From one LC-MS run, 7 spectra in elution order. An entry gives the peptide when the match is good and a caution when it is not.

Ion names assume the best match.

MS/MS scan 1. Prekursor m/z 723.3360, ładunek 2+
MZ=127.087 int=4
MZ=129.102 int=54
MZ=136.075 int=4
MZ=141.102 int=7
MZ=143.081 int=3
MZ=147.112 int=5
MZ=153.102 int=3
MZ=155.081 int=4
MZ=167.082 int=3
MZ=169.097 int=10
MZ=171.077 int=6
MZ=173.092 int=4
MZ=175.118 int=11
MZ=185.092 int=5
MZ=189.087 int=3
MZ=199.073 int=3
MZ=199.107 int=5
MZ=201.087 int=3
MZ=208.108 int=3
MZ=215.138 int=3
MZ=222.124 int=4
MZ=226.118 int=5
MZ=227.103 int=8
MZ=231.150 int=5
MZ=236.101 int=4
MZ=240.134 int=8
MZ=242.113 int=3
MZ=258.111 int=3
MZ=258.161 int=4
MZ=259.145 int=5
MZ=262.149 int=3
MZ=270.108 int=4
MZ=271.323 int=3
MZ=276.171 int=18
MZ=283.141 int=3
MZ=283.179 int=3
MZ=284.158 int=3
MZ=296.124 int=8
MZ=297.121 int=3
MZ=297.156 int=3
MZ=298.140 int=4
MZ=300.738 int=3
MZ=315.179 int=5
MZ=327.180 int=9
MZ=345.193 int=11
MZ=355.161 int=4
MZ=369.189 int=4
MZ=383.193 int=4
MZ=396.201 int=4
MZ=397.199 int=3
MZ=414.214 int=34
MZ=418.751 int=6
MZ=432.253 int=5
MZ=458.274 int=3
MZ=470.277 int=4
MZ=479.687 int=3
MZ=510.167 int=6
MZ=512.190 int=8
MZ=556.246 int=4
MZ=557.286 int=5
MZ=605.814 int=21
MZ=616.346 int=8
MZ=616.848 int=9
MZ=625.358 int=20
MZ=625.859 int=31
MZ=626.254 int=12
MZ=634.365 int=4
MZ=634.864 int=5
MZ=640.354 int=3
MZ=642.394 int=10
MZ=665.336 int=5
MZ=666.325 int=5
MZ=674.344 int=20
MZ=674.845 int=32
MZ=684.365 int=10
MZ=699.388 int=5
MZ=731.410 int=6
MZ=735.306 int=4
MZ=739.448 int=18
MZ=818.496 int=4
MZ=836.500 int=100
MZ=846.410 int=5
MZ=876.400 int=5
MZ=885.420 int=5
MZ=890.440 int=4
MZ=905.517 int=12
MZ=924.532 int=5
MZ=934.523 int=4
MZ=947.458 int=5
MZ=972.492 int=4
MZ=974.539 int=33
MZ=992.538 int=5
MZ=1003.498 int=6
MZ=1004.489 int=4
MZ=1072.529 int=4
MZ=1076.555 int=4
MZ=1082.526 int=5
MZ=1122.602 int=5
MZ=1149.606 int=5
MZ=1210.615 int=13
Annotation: 175.118 y1, 258.161 b2-H2O, 259.145 b2-NH3, 262.149 y2, 276.171 b2, 345.193 b3-H3PO4, 418.751 y8²⁺, 432.253 y4, 512.190 b4-H3PO4, 625.358 y6-NH3, 642.394 y6, 674.344 p-H3PO4²⁺, 674.845 p-H3PO4²⁺+i, 739.448 y7, 818.496 y8-H2O, 836.500 y8, 905.517 y9-H3PO4, 1003.498 y9, 1072.529 y10-H3PO4
Possible identities:
1. KFS[Phospho]S[Phospho]PPPLAVSR	0.99

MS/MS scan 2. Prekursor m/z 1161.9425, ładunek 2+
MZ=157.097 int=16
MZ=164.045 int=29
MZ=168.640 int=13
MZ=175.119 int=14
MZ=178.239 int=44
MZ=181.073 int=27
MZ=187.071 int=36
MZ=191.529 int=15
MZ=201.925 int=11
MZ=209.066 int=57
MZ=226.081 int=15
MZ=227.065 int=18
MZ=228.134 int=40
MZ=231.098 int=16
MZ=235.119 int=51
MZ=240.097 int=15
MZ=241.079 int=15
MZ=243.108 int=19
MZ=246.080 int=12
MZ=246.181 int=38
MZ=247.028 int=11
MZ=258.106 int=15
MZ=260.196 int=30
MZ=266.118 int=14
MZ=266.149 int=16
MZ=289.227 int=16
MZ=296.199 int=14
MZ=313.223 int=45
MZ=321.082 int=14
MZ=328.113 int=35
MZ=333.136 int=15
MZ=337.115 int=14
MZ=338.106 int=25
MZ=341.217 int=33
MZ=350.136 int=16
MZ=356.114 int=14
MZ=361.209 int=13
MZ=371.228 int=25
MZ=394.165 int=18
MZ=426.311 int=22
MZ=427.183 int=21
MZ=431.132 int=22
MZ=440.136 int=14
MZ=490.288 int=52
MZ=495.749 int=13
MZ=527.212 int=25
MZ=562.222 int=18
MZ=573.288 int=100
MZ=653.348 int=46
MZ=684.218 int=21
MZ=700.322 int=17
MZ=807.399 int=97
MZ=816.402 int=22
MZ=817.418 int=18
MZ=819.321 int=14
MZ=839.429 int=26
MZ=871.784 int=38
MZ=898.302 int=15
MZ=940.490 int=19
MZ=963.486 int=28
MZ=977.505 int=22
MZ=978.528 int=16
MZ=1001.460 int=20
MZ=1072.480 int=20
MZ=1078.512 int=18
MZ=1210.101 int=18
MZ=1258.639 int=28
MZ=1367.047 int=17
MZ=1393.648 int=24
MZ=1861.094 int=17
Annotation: 157.097 b2, 260.196 y2, 371.228 y3-H2O, 490.288 y4, 653.348 y5, 816.402 y6, 963.486 y7, 1078.512 y8
Possible identities:
1. VGESDC[Carbamidomethyl]S[Phospho]DGEEDFYYTEIK	0.70
2. VGES[Phospho]DC[Carbamidomethyl]SDGEEDFYYTEIK	0.20
The peaks do not settle the modification site.

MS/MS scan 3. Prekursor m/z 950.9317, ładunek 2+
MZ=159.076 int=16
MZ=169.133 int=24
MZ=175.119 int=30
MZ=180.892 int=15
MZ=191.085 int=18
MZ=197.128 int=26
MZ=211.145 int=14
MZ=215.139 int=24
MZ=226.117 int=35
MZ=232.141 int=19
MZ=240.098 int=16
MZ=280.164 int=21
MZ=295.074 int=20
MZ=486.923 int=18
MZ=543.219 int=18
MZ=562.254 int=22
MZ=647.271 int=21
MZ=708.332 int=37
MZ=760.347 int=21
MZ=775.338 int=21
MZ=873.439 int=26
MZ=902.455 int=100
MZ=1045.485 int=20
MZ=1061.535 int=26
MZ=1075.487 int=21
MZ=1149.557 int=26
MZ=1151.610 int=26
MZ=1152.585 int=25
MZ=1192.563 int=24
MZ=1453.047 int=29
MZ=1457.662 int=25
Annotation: 175.119 y1, 197.128 b2-H2O, 215.139 b2, 232.141 y2, 647.271 y6, 760.347 y7, 873.439 y8, 1061.535 y10
Possible identities:
1. LTLTS[Phospho]DESTLIEDGNGR	0.60
2. LTLT[Phospho]SDESTLIEDGNGR	0.20
3. LTLTSDES[Phospho]TLIEDGNGR	0.05
The peaks do not settle the modification site.

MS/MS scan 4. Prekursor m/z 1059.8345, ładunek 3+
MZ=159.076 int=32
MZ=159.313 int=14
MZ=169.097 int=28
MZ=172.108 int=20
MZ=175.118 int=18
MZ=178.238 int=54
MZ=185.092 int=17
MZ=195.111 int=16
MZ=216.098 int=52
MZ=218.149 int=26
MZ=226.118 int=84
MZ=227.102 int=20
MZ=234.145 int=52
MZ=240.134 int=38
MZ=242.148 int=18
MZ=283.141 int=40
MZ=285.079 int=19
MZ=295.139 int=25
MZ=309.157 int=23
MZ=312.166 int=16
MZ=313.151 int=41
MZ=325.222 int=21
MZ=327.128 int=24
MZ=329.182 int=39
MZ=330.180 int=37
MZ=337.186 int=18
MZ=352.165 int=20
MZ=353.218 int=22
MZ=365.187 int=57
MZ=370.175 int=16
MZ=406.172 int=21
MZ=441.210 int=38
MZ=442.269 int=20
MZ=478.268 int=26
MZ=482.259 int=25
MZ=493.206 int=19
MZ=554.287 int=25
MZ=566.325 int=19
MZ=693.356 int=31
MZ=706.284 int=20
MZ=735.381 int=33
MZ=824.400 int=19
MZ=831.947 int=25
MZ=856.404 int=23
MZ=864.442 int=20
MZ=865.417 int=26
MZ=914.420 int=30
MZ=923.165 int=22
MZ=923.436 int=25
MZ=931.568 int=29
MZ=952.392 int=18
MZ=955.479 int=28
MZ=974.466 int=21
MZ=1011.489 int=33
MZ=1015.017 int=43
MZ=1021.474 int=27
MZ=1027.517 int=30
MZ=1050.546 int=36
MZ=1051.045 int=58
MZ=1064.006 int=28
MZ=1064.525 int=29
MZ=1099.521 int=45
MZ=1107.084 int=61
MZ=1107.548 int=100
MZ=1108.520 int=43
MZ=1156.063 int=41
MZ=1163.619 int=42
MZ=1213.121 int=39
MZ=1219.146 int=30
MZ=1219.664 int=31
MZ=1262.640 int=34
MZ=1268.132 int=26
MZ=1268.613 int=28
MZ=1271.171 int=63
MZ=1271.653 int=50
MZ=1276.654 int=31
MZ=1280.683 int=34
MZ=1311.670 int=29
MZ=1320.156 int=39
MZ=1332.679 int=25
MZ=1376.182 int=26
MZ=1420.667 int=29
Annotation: 159.076 b2, 216.098 b3, 226.118 int(AGP), 234.145 y2, 283.141 int(GPQ), 295.139 b4-H2O, 313.151 b4, 329.182 int(SQL), 365.187 y3, 441.210 b5, 442.269 int(SQLL), 478.268 y4, 693.356 y6, 864.442 b9-H2O, 865.417 b17-H2O²⁺, 914.420 y16-H3PO4²⁺, 923.436 y8, 1064.006 y19-H3PO4²⁺, 1099.521 y20-H3PO4²⁺, 1107.548 y10, 1156.063 y21-H3PO4²⁺, 1276.654 y23-H3PO4²⁺, 1320.156 y24-H3PO4²⁺, 1332.679 y12-H3PO4
Possible identities:
1. SAGPQSQLLASVIAEKS[Phospho]RS[Phospho]PSTESQLMSK	0.70
2. SAGPQSQLLASVIAEKSRS[Phospho]PS[Phospho]TESQLMSK	0.10
The peaks do not settle the modification site.

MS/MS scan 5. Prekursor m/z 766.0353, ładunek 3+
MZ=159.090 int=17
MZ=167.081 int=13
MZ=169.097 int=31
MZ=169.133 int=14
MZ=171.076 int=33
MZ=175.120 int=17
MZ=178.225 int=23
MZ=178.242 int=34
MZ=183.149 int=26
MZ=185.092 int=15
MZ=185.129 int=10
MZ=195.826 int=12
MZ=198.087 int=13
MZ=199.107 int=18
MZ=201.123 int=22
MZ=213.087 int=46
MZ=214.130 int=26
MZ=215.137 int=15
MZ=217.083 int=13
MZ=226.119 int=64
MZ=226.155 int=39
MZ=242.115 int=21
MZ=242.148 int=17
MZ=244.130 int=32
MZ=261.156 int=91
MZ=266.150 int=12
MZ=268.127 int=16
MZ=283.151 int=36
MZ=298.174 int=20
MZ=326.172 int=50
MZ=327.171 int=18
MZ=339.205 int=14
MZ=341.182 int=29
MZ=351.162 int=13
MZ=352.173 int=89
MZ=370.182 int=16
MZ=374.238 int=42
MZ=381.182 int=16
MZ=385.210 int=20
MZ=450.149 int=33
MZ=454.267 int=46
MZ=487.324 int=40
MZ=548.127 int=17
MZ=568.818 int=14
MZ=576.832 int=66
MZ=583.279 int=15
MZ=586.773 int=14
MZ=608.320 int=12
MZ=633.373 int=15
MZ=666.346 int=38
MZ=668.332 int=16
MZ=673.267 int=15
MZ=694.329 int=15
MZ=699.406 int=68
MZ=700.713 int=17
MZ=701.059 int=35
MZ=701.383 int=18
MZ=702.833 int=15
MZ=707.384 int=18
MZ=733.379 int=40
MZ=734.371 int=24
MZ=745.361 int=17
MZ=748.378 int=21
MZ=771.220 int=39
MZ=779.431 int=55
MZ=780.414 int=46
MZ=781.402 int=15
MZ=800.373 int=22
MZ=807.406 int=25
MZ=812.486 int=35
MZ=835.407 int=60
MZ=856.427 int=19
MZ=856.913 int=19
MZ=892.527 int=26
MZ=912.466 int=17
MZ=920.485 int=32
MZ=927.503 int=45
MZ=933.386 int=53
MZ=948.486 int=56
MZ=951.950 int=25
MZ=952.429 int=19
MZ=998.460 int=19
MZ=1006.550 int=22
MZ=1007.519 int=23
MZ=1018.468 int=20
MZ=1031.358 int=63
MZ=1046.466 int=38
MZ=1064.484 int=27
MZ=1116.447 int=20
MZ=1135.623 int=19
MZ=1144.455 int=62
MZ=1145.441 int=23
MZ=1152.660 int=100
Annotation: 214.130 b2, 242.115 int(PGS), 244.130 y2-NH3, 261.156 y2, 283.151 b3-H3PO4, 326.172 int(DLP), 341.182 int(PKD), 374.238 y3, 450.149 b4-H3PO4, 454.267 int(IPKD), 487.324 y4, 548.127 b4, 576.832 y10²⁺, 633.373 y11²⁺, 666.346 int(PKDLPD), 699.406 y6, 733.379 p-H3PO4³⁺, 771.220 b7-H2O, 812.486 y7, 927.503 y8, 933.386 b9-H3PO4, 1018.468 b18²⁺, 1031.358 b9, 1046.466 b10-H3PO4, 1116.447 a10, 1135.623 y10-NH3, 1144.455 b10, 1152.660 y10
Possible identities:
1. RGS[Phospho]S[Phospho]PGSLEIPKDLPDILNK	0.85
2. RGSS[Phospho]PGS[Phospho]LEIPKDLPDILNK	0.10
3. RGS[Phospho]SPGS[Phospho]LEIPKDLPDILNK	0.05
The peaks do not settle the modification site.

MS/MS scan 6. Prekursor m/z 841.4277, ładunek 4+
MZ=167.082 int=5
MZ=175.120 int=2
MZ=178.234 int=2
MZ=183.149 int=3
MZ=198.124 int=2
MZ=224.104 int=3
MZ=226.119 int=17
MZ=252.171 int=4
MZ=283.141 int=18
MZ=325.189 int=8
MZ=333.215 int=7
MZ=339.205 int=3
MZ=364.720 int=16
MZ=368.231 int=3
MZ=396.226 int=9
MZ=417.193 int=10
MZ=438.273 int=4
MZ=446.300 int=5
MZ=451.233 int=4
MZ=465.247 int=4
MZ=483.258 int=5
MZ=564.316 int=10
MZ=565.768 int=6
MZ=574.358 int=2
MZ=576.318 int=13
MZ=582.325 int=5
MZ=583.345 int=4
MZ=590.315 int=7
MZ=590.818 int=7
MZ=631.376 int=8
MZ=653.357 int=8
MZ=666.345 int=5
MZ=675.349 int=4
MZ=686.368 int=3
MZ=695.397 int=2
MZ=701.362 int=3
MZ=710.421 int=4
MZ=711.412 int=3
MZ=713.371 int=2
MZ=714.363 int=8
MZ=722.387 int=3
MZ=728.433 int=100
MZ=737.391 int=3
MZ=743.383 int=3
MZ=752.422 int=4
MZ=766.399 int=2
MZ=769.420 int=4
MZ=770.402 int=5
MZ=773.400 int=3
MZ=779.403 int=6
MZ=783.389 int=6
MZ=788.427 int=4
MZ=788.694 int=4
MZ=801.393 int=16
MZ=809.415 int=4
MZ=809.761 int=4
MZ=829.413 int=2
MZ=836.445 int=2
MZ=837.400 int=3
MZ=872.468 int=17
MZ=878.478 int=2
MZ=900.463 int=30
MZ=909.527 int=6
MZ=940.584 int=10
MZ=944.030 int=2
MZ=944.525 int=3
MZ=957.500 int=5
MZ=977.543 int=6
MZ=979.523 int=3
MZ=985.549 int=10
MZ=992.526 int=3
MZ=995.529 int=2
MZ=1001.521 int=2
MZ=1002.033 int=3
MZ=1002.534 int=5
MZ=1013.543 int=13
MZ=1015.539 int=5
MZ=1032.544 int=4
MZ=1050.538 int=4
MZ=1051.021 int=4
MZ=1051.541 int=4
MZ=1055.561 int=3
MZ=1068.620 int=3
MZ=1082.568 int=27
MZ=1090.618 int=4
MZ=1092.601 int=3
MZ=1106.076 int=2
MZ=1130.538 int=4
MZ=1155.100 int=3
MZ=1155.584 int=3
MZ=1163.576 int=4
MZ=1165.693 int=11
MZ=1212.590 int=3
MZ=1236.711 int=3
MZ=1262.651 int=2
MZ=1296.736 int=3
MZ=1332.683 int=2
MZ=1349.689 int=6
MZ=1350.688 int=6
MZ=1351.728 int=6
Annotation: 198.124 int(PQ-CO), 226.119 int(PQ), 283.141 int(PGQ), 325.189 int(PQV), 333.215 y3, 339.205 int(PGAL), 364.720 y7²⁺, 396.226 int(APQV), 417.193 b3, 438.273 int(PQVL), 446.300 y4, 483.258 int(PGQLS), 574.358 y5, 582.325 int(PGALKD), 583.345 y11²⁺, 590.315 b11-H3PO4²⁺, 590.818 b11-H3PO4²⁺+i, 631.376 y6, 686.368 a6, 710.421 y7-H2O, 711.412 y7-NH3, 714.363 b6, 728.433 y7, 773.400 a7, 783.389 b7-H2O, 801.393 b7, 872.468 a8, 900.463 b8, 909.527 y18²⁺, 940.584 y9, 944.030 y19-H3PO4²⁺, 944.525 y19-H3PO4²⁺+i, 985.549 a9, 995.529 b9-H2O, 1013.543 b9, 1082.568 b10-H3PO4, 1165.693 y11, 1212.590 b23-H3PO4²⁺
Possible identities:
1. MERPSISVIS[Phospho]PTS[Phospho]PGALKDAPQVLPGQLSVK	0.90

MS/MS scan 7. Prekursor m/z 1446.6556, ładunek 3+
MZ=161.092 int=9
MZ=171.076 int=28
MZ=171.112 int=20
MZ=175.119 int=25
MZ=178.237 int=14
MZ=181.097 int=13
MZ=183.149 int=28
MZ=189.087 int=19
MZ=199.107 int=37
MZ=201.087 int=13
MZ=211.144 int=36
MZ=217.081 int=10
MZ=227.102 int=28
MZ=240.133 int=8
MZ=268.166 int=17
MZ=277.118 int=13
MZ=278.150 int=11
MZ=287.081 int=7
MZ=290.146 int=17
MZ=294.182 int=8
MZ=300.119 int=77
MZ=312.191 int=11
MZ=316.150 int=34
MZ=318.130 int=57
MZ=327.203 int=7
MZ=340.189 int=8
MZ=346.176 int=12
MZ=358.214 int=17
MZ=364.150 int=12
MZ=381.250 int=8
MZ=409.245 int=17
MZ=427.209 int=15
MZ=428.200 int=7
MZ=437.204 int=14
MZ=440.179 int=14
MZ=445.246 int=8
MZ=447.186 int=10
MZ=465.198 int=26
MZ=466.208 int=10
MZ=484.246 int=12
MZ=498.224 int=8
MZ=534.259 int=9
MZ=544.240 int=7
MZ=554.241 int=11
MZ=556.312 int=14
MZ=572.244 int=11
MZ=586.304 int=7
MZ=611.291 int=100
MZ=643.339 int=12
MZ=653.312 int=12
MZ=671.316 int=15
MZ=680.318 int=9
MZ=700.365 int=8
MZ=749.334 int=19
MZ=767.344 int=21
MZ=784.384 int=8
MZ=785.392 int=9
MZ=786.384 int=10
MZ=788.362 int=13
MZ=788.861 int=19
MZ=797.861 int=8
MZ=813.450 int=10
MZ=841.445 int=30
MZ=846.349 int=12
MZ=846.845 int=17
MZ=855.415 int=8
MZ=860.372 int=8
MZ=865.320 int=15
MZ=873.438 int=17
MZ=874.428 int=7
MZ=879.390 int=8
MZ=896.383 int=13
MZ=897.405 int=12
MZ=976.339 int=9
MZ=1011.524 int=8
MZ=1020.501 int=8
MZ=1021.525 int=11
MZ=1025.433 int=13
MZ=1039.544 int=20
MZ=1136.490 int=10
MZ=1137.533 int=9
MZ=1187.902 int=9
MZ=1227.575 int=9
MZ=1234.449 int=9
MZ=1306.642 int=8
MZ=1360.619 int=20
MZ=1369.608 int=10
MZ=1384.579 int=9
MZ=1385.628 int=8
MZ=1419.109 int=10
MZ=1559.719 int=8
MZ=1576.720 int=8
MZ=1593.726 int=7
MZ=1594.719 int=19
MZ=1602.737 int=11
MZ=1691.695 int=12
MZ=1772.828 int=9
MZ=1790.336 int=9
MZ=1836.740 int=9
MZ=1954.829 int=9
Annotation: 161.092 a2, 171.076 b2-H2O, 175.119 y1, 189.087 b2, 268.166 int(GPL), 290.146 y2, 294.182 int(TPL-H2O), 300.119 b3-H2O, 312.191 int(TPL), 318.130 b3, 340.189 int(PLE), 346.176 int(FPT), 358.214 int(PLF), 364.150 int(SEF), 409.245 int(PTPL), 427.209 y3, 437.204 a4, 445.246 int(PLFS), 447.186 b4-H2O, 465.198 b4, 544.240 b5-H2O, 556.312 int(PTPLF), 611.291 y5, 680.318 y6-H3PO4, 767.344 y7-H3PO4, 846.349 y14²⁺, 846.845 y14²⁺+i, 855.415 b8-H2O, 865.320 y7, 873.438 b8, 896.383 y8-H3PO4, 1020.501 b9, 1025.433 y9-H3PO4, 1234.449 y10-NH3, 1593.726 y14-H3PO4, 1691.695 y14
Possible identities:
1. TSEFPTPLFSGPLEPVAC[Carbamidomethyl]GSVISEGSPLTEQEESS[Phospho]PSHDR	0.85

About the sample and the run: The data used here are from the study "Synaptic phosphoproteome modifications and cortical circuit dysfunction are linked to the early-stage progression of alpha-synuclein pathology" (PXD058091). Sampled organism(s): Mus musculus. Recorded for this sample: strain: C57; material: sensorimotor cortex homogenate; treatment: alpha-synuclein preformed fibrils; time: 3 months post-injection; extract: phosphopeptide enrichment (PolyMAC). Peptides were produced with trypsin as the protease. Fragmentation by HCD; spectra measured on Orbitrap Fusion Lumos.